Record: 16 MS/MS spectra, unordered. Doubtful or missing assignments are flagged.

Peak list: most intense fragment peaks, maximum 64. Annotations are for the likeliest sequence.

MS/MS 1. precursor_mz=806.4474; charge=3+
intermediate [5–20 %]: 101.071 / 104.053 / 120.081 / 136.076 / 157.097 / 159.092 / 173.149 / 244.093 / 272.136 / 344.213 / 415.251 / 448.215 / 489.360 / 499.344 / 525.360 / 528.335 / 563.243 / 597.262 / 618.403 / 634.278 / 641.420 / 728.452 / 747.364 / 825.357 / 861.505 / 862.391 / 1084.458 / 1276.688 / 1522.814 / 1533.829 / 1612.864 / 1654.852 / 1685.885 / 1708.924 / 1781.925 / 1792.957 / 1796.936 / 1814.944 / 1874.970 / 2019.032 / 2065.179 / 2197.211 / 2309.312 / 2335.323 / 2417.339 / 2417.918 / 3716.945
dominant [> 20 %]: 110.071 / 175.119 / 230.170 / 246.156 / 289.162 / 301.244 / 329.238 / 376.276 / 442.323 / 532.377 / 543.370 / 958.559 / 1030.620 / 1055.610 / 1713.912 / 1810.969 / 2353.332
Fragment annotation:
104.053: imm M
175.119: y1
230.170: tag ion
272.136: y2-NH3
289.162: y2
301.244: a1
329.238: b1
442.323: b2
525.360: b3-H2O
543.370: b3
1030.620: y7
1276.688: y9
1533.829: y12
1713.912: y14-CH4SO
1810.969: y15-CH4SO
1874.970: y15
2065.179: b16-CH4SO
2417.339: precursor
Proposed sequence: [TMT6plex]-VLTPPM[Oxidation]GTVMDVLK[TMT6plex]GDNR - 90%
Error: -0.8 ppm
Backbone bonds with an ion: 8 of 17
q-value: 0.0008

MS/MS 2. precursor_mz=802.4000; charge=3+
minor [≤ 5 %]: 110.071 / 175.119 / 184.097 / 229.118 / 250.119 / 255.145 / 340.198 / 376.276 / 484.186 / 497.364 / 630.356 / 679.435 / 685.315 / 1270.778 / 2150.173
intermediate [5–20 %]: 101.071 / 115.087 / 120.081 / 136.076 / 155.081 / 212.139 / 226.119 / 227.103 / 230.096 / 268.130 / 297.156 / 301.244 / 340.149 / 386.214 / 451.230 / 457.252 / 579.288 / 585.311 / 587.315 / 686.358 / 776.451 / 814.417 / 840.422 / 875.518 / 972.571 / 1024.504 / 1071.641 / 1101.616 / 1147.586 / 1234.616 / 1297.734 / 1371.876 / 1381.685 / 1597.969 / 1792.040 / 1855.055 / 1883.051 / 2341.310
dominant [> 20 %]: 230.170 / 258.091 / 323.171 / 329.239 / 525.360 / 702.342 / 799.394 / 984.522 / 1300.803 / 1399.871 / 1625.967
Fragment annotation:
101.071: imm Q
120.081: imm F
136.076: imm Y
175.119: y1
230.170: tag ion
255.145: y2-NH3
323.171: PPQ internal
386.214: y4
457.252: y5
585.311: y6
587.315: b3
685.315: b4-NH3
686.358: y7
702.342: b4
799.394: b5
814.417: y8
984.522: y10
1024.504: b7
1147.586: y11
1234.616: y12
1381.685: y13
Proposed sequence: [TMT6plex]-GWNDPPQFSYGLQTQAGGPR - 99%
Error: +0.8 ppm
Backbone bonds with an ion: 13 of 19
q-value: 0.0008

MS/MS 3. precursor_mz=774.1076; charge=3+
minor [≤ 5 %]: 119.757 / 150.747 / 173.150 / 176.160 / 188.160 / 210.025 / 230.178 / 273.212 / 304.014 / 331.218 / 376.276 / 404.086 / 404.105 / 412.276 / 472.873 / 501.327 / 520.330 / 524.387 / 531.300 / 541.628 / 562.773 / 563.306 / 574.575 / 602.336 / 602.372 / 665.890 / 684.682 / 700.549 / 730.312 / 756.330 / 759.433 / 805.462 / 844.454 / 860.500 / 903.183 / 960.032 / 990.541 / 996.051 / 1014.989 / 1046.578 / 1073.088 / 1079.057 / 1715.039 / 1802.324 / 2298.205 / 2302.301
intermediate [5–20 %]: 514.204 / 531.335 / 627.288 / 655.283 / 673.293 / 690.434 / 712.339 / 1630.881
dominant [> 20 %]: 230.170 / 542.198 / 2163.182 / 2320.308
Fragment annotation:
230.170: tag ion
331.218: b1
376.276: y1
520.330: y3
531.300: b3
602.336: b4
665.890: b10++
690.434: y5
805.462: y6
844.454: b14++
960.032: y16++
990.541: y8
1630.881: b13
2320.308: precursor
Proposed sequence: [TMT6plex]-TAEAGGVTGK[TMT6plex]GQDGIGSK[TMT6plex] - 90%
Error: +0.3 ppm
Backbone bonds with an ion: 10 of 17
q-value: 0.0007

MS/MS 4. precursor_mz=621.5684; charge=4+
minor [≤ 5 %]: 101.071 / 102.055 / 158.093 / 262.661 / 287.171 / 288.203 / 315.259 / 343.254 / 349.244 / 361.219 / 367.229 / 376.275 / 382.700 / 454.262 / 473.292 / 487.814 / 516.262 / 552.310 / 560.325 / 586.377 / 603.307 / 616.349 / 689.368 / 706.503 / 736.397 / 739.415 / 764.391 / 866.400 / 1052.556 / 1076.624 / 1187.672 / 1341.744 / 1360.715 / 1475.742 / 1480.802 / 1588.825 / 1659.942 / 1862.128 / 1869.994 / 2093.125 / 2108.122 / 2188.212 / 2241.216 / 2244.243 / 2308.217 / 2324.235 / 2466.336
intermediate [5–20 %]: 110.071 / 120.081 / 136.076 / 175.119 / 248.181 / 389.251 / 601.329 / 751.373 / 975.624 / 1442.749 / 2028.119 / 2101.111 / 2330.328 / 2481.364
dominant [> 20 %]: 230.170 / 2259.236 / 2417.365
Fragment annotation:
101.071: imm Q
110.071: imm H
120.081: imm F
136.076: imm Y
158.093: y1-NH3
175.119: y1
230.170: tag ion
361.219: y3
367.229: b1
382.700: b4++
454.262: b2
601.329: b3
736.397: a4
751.373: y6
764.391: b4
866.400: y7
1360.715: y9
1475.742: y10
1480.802: b8
1588.825: y11
Proposed sequence: [TMT6plex]-HSFYMLDK[TMT6plex]HDFQDSVR - 99%
Error: -1.0 ppm
Backbone bonds with an ion: 12 of 15
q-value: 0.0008

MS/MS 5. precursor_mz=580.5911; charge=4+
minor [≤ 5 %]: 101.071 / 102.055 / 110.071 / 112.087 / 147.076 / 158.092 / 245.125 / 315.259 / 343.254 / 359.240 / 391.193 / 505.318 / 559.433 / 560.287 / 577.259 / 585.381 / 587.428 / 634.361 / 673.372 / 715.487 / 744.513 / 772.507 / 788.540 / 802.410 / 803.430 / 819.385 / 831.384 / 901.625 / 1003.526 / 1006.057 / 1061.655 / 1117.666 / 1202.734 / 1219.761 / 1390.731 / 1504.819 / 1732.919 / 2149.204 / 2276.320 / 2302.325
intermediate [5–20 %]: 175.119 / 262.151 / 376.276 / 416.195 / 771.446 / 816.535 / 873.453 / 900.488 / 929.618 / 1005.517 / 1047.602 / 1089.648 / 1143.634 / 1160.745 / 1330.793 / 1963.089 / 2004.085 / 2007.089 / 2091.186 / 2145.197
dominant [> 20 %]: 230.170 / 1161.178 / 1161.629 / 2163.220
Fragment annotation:
101.071: imm Q
102.055: imm E
112.087: imm R-NH3
230.170: tag ion
376.276: y1
505.318: y2
559.433: a1
587.428: b1
634.361: y3
715.487: b2
788.540: a3
816.535: b3
901.625: a4
929.618: b4
1061.655: a5
1089.648: b5
1202.734: b6
1330.793: b7
1390.731: y9
1732.919: y12
Proposed sequence: [TMT6plex]-K[TMT6plex]QTLC[Carbamidomethyl]LQAQREEK[TMT6plex] - 90%
Error: +0.2 ppm
Backbone bonds with an ion: 10 of 12
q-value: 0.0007

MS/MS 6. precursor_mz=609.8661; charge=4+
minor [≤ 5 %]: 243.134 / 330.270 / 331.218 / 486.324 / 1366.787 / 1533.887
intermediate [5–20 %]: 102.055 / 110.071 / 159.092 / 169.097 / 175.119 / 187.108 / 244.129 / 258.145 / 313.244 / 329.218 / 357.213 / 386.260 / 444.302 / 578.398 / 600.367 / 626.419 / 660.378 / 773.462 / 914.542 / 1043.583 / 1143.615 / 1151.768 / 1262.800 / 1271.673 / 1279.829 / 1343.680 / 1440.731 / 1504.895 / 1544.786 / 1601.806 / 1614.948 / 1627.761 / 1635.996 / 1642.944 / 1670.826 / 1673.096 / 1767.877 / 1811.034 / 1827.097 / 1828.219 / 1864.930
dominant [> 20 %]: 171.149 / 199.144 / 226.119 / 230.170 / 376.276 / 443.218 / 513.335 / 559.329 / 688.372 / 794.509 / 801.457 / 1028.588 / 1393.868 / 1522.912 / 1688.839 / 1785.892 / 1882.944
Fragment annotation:
102.055: imm E
110.071: imm H
169.097: PA internal
230.170: tag ion
243.134: EI internal
331.218: b1
376.276: y1
444.302: b2
486.324: QK[TMT6plex] internal
513.335: y2
559.329: b3
600.367: NQK[TMT6plex] internal
626.419: y3
660.378: a4
688.372: b4
773.462: a5
794.509: y5
801.457: b5
914.542: b6
1043.583: b7
1151.768: y6
1262.800: y7-NH3
1279.829: y7
1393.868: y8
1504.895: y9-H2O
1522.912: y9
1614.948: a10
1635.996: y10
1642.944: b10
1811.034: b12
Proposed sequence: [TMT6plex]-TLDEILENQK[TMT6plex]PALHK[TMT6plex] - 99%
Error: -0.1 ppm
Backbone bonds with an ion: 13 of 14
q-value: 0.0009

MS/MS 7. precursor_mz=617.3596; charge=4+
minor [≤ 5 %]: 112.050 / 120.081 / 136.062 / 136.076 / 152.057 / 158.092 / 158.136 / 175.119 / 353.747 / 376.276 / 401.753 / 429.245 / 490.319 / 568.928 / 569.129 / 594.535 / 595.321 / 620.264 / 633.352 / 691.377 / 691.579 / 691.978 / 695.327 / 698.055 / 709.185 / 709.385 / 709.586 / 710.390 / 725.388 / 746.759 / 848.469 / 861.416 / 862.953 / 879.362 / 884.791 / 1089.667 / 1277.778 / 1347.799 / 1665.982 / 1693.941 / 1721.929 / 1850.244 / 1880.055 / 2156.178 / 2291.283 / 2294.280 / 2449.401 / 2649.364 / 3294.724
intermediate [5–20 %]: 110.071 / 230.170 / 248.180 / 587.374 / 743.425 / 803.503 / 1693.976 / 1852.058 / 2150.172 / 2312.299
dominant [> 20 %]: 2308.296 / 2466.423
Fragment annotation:
120.081: imm F
230.170: tag ion
376.276: y1
490.319: y2
587.374: y3
1277.778: y6
1665.982: a8
1693.976: b8
1852.058: a9
1880.055: b9
2466.423: precursor
Proposed sequence: [TMT6plex]-ENTK[TMT6plex]EEK[TMT6plex]FWPNK[TMT6plex] - 90%
Error: +0.1 ppm
Backbone bonds with an ion: 5 of 11
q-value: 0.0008

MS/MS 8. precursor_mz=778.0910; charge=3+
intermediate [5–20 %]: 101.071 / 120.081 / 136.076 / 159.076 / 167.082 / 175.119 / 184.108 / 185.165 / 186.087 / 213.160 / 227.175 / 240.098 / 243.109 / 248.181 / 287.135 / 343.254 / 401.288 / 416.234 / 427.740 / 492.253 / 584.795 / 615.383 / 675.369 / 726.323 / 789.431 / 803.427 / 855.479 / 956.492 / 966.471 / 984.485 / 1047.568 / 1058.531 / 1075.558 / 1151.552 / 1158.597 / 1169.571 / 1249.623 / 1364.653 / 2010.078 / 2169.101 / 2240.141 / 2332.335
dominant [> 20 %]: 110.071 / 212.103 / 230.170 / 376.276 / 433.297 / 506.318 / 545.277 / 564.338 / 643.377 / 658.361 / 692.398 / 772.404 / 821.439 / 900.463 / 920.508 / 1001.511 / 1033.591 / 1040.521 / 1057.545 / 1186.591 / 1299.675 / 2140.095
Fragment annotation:
101.071: imm Q
159.076: TG internal
185.165: LV-CO internal
186.087: GQ internal
213.160: LV internal
227.175: IL internal
230.170: tag ion
243.109: NQ internal
287.135: QTG internal
376.276: y1
416.234: b2
433.297: y2
545.277: b3
564.338: y3
658.361: b4
675.369: y4-NH3
692.398: y4
772.404: b5
803.427: y5-H2O
821.439: y5
900.463: b6
920.508: y6
984.485: b7-NH3
1001.511: b7
1033.591: y7
1040.521: b8-H2O
1058.531: b8
1158.597: a9
1169.571: b9-NH3
1186.591: b9
1299.675: b10
Proposed sequence: [TMT6plex]-ADELNQTGQILVEQMGK[TMT6plex] - 99%
Error: +0.1 ppm
Backbone bonds with an ion: 15 of 16
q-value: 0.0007

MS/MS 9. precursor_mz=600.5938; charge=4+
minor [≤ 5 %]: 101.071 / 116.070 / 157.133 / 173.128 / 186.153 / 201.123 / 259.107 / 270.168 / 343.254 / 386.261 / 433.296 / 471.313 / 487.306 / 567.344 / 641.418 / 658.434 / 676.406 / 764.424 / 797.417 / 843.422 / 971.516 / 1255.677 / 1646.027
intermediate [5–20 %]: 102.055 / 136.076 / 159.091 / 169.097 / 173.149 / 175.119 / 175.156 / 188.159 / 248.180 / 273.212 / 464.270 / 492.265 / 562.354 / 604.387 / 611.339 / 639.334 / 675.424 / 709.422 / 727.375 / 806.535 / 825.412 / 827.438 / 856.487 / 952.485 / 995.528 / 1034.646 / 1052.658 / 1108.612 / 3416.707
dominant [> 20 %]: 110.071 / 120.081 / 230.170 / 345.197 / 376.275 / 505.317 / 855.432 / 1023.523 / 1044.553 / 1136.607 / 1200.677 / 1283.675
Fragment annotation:
101.071: imm Q
102.055: imm E
110.071: imm H
120.081: imm F
230.170: tag ion
376.275: y1
487.306: y2-H2O
505.317: y2
567.344: b3
604.387: y3
675.424: y4
727.375: b4
827.438: a5
855.432: b5
952.485: b6
995.528: a7
1023.523: b7
1108.612: a8
1136.607: b8
1255.677: a9
1283.675: b9
Proposed sequence: [TMT6plex]-TVHC[Carbamidomethyl]QPAIFVASLAAVEK[TMT6plex] - 99%
Error: +0.5 ppm
Backbone bonds with an ion: 11 of 17
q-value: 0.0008

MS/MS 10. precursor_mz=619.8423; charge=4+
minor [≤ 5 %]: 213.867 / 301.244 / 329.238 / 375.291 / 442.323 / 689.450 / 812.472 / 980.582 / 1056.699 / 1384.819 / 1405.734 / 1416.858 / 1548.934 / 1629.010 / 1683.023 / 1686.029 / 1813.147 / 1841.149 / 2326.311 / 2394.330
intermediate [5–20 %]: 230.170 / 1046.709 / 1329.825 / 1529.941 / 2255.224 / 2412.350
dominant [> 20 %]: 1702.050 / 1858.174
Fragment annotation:
230.170: tag ion
1405.734: b8-CH4SO
Proposed sequence: [TMT6plex]-K[TMT6plex]YEEM[Oxidation]NAEISQFK[TMT6plex]R - 60%

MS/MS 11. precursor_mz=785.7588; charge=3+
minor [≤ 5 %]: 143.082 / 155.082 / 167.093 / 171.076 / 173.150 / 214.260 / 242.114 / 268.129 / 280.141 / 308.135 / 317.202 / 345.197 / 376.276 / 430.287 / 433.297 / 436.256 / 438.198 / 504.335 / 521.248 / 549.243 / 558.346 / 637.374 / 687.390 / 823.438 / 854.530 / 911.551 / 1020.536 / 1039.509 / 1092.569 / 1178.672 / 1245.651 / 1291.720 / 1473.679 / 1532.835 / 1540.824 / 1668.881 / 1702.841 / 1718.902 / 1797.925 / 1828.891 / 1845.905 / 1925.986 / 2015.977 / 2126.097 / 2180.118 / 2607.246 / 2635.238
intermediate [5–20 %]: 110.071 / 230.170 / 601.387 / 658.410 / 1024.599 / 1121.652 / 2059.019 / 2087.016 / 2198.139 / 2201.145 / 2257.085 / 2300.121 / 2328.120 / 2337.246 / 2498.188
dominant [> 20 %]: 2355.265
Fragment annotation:
230.170: tag ion
317.202: b1
376.276: y1
430.287: b2
558.346: b3
637.374: y4
687.390: b4
823.438: y6
1039.509: y8
1532.835: b10
1540.824: y11
1668.881: y12
1718.902: b12
1797.925: y13
1925.986: y14
2355.265: precursor
Proposed sequence: [TMT6plex]-SLQEQGSK[TMT6plex]SEGESSSK[TMT6plex] - 90%
Error: +0.5 ppm
Backbone bonds with an ion: 9 of 15
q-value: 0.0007

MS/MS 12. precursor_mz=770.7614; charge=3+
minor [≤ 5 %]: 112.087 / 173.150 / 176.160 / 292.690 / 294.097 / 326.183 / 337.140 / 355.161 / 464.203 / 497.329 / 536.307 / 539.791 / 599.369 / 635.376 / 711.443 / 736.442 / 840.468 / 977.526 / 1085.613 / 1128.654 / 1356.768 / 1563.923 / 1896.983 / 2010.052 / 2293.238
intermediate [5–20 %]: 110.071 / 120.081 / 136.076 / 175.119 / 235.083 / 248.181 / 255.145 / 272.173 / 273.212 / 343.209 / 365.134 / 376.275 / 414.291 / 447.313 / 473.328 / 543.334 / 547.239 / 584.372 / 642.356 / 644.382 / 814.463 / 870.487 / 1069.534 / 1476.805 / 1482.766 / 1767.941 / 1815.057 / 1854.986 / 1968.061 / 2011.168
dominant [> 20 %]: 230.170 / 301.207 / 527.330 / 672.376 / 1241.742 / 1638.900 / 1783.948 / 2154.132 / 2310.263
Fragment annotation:
112.087: imm R-NH3
175.119: y1
230.170: tag ion
255.145: y2-NH3
272.173: y2
273.212: a1
301.207: b1
326.183: y3-NH3
343.209: y3
414.291: b2
527.330: y5
543.334: b3
642.356: y6
644.382: a4
672.376: b4
840.468: b6
1069.534: b8
1128.654: y8
1241.742: y9
1356.768: y10
1638.900: y13
1767.941: y14
1783.948: b12
1854.986: b13
1896.983: y15
1968.061: b14
2010.052: y16
2310.263: precursor
Proposed sequence: [TMT6plex]-ALEEPANDIK[TMT6plex]EDAIAPR - 99%
Error: -0.4 ppm
Backbone bonds with an ion: 14 of 16
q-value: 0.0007

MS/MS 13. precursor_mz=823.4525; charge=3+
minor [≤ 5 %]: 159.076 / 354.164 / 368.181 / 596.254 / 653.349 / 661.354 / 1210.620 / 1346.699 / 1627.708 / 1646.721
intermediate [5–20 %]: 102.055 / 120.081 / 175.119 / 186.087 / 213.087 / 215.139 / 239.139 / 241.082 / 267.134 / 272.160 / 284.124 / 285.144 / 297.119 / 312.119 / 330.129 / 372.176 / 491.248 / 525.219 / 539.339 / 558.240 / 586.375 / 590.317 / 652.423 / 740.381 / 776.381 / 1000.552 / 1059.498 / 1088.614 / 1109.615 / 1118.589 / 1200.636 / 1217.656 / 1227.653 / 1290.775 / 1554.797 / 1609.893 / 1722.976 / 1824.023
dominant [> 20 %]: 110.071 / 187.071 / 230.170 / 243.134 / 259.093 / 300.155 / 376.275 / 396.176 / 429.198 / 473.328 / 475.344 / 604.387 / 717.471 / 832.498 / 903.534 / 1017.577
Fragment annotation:
102.055: imm E
110.071: imm H
230.170: tag ion
376.275: y1
539.339: y2
652.423: y3
1118.589: b9
1554.797: b13
Proposed sequence: [TMT6plex]-ILESASSNSHLADYVLYK[TMT6plex] - 90%
Error: -0.3 ppm
Backbone bonds with an ion: 5 of 17
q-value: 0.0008

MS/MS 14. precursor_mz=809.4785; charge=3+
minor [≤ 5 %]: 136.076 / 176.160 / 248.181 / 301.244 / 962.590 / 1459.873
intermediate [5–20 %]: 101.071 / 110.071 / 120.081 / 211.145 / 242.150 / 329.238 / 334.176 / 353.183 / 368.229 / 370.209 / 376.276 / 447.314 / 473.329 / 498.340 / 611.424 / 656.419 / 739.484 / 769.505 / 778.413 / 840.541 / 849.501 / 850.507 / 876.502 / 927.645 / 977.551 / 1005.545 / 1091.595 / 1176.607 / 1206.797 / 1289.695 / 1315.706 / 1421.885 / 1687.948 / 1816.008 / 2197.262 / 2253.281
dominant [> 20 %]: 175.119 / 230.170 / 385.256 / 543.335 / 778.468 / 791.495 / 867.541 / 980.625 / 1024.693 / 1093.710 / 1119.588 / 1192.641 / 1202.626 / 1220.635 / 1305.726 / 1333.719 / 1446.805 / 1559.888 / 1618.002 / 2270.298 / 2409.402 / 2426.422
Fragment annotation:
101.071: imm Q
175.119: y1
211.145: LP internal
230.170: tag ion
242.150: LQ internal
368.229: y3-NH3
370.209: LQQ internal
385.256: y3
498.340: y4
611.424: y5
739.484: y6
850.507: y7-NH3
867.541: y7
876.502: b3
977.551: a4
980.625: y8
1005.545: b4
1091.595: a5
1093.710: y9
1119.588: b5
1192.641: a6
1202.626: b6-H2O
1206.797: y10
1220.635: b6
1305.726: a7
1315.706: b7-H2O
1333.719: b7
1421.885: y12
1446.805: b8
1559.888: b9
1687.948: b10
1816.008: b11
2426.422: precursor
Proposed sequence: [TMT6plex]-C[Carbamidomethyl]K[TMT6plex]EENTIILQQLLPLR - 99%
Error: +0.2 ppm
Backbone bonds with an ion: 12 of 15
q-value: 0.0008

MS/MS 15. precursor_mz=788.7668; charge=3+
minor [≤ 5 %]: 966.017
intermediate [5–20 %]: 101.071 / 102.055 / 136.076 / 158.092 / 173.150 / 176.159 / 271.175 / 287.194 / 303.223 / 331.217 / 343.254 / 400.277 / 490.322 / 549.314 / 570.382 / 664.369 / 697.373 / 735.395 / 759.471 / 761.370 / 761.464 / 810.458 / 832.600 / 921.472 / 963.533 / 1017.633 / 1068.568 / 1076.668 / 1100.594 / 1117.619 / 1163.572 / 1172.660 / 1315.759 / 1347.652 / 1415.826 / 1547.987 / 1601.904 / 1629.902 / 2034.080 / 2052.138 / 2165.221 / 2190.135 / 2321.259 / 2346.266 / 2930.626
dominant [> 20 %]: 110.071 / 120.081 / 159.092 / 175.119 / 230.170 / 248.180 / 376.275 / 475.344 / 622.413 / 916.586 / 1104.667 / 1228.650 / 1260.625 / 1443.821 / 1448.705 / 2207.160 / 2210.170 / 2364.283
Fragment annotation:
101.071: imm Q
120.081: imm F
158.092: y1-NH3
159.092: imm W
175.119: y1
230.170: tag ion
271.175: y2-NH3
303.223: a1
331.217: b1
549.314: y4
735.395: y5
916.586: b4
921.472: y6
1017.633: b5
1076.668: a6
1104.667: b6
1163.572: y9
1260.625: y10
1315.759: b9
1347.652: y11
1415.826: a10
1443.821: b10
1448.705: y12
1601.904: a11
1629.902: b11
2034.080: y15
2364.283: precursor
Proposed sequence: [TMT6plex]-TLK[TMT6plex]DTSPGGQWWNFLR - 99%
Error: -0.3 ppm
Backbone bonds with an ion: 10 of 15
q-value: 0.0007

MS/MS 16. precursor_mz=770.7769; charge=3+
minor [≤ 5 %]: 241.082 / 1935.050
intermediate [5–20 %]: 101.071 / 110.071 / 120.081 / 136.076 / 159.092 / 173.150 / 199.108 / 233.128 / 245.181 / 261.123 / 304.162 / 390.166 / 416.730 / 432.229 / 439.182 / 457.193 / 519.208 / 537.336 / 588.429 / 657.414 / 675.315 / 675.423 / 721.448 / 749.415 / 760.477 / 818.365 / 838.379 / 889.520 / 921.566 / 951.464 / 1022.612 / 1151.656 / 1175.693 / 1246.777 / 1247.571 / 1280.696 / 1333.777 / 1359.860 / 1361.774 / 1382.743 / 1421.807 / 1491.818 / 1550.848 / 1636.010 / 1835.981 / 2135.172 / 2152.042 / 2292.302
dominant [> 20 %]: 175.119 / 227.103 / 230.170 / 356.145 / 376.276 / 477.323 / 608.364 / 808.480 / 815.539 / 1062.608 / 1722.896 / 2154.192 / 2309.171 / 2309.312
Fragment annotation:
101.071: imm Q
136.076: imm Y
230.170: tag ion
376.276: y1
432.229: b2
588.429: y3
675.315: b4
760.477: y5
838.379: b5
889.520: y6
951.464: b6
1246.777: y7
1359.860: y8
1421.807: b8
1550.848: b9
1636.010: y10
1722.896: b11
1835.981: b12
1935.050: b13
Proposed sequence: [TMT6plex]-SDQDYILK[TMT6plex]EGDLVK[TMT6plex] - 99%
Error: +0.1 ppm
Backbone bonds with an ion: 10 of 13
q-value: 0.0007

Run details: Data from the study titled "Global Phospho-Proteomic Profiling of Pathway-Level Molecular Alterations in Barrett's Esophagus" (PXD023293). Species sampled: Homo sapiens. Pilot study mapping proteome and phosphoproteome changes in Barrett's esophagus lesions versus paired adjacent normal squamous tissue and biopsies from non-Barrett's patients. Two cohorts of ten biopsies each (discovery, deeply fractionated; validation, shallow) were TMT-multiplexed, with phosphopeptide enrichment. Proteolysis: trypsin. Mass spectrometer used: Q Exactive HF-X. Processing: isotope clusters collapsed and converted to charge 1; other peaks left as measured.